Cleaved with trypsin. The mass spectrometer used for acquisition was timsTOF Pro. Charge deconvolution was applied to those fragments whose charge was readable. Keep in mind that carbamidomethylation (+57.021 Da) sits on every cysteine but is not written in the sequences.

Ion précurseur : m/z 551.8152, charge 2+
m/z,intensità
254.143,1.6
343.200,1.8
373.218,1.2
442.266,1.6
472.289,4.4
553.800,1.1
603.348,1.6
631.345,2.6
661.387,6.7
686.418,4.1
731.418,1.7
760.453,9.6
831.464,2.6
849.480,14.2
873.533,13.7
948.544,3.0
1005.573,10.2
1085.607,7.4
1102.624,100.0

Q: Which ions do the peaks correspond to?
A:
ion	m/z
y3	373.218
y4	472.289
a5	603.348
b5	631.345
y5	686.418
b7	831.464
y6	849.480
y7	948.544
y8	1005.573
prec	1102.624

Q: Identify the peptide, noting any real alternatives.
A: PGVYK[hydroxyisobutyryl]VTPR (prob. 90%)